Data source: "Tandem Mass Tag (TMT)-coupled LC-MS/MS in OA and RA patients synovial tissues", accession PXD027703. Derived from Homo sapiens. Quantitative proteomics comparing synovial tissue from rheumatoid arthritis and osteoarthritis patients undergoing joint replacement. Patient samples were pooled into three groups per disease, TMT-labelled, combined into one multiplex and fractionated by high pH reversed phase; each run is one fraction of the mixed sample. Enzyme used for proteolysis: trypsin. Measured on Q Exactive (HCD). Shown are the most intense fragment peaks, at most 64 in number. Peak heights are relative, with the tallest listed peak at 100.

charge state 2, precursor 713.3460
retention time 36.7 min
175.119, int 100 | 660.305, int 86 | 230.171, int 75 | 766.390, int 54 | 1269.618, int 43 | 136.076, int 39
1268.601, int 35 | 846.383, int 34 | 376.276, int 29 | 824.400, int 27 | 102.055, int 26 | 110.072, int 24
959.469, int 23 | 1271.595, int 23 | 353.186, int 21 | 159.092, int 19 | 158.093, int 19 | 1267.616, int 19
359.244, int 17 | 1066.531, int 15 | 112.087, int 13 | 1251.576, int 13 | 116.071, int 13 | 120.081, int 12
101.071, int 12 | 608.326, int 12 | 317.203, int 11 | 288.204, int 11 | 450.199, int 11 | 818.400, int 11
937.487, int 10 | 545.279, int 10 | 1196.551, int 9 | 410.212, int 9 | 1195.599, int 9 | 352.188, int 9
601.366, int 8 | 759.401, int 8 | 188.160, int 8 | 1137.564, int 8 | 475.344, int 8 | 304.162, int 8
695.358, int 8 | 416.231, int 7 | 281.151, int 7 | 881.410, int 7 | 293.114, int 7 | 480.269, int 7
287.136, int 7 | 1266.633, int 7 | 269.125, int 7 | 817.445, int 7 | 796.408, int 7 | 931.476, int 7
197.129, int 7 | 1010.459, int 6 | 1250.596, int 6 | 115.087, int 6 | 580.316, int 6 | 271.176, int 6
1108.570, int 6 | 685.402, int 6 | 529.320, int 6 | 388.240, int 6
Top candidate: [TMT6plex]-GEEDWLYER 0.99
Modified residues: a TMT 6/10/11-plex tag on the N-terminus
Formula: C61[13C]4H93N14[15N]O21
Monoisotopic mass: 1424.6775 Da
Precursor error: -0.0 ppm
Explained intensity: 53%
Backbone bonds with an ion: 7 of 8
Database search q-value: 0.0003
Protein: Pyridoxine-5'-phosphate oxidase (PNPO, Q9NVS9)
Residues: 250-258
Protein's organism: Homo sapiens
Stretches of unproven order: G1-E2
Annotated peaks:
immonium E	102.055
immonium R-NH3	112.087
immonium Y	136.076
y1-NH3+	158.093
immonium W	159.092
y1+	175.119
cleaved tag	230.171
y2-NH3+	287.136
int YE	293.114
y2+	304.162
a2+	388.240
b2+	416.231
y3-NH3+	450.199
b3+	545.279
y4+	580.316
b4+	660.305
y5+	766.390
b5+	846.383
y6+	881.410
a6+	931.476
b6+	959.469
y7+	1010.459
b8+	1251.576